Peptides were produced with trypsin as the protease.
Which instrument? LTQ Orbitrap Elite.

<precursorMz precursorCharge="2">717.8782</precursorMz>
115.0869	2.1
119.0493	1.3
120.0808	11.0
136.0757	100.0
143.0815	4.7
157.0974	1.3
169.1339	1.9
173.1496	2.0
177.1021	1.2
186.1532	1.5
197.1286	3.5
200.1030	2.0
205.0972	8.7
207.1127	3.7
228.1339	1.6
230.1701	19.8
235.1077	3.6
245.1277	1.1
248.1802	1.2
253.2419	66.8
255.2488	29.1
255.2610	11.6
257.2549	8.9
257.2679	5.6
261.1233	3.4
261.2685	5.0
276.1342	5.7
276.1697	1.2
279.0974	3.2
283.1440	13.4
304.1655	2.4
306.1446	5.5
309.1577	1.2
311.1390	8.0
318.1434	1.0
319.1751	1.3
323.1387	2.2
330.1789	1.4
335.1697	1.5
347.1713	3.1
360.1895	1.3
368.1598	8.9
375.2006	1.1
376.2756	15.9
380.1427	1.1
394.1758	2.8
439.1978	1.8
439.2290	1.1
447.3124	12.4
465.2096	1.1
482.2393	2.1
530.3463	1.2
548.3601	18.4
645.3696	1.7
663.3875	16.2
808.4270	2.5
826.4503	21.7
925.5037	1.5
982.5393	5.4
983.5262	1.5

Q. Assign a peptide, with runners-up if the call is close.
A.
1) AAYFGVYDTAK[+229.1629], very strong, 99%

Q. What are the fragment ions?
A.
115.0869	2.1 a2
119.0493	1.3 none
120.0808	11.0 imm. F
136.0757	100.0 imm. Y
143.0815	4.7 b2
157.0974	1.3 int(GV)
169.1339	1.9 none
173.1496	2.0 none
177.1021	1.2 int(FG-CO)
186.1532	1.5 none
197.1286	3.5 none
200.1030	2.0 none
205.0972	8.7 int(FG)
207.1127	3.7 int(AY-CO)
228.1339	1.6 none
230.1701	19.8 cleaved tag
235.1077	3.6 int(AY)
245.1277	1.1 none
248.1802	1.2 none
253.2419	66.8 none
255.2488	29.1 none
255.2610	11.6 none
257.2549	8.9 none
257.2679	5.6 none
261.1233	3.4 none
261.2685	5.0 none
276.1342	5.7 none
276.1697	1.2 none
279.0974	3.2 int(YD)
283.1440	13.4 int(YF-CO)
304.1655	2.4 int(FGV)
306.1446	5.5 b3
309.1577	1.2 none
311.1390	8.0 int(YF)
318.1434	1.0 none
319.1751	1.3 none
323.1387	2.2 none
330.1789	1.4 none
335.1697	1.5 none
347.1713	3.1 none
360.1895	1.3 none
368.1598	8.9 int(YFG)
375.2006	1.1 none
376.2756	15.9 y1
380.1427	1.1 int(YDT)
394.1758	2.8 none
439.1978	1.8 int(AYFG)
439.2290	1.1 none
447.3124	12.4 y2
465.2096	1.1 none
482.2393	2.1 none
530.3463	1.2 y3-H2O
548.3601	18.4 y3
645.3696	1.7 none
663.3875	16.2 y4
808.4270	2.5 none
826.4503	21.7 y5
925.5037	1.5 none
982.5393	5.4 y7
983.5262	1.5 none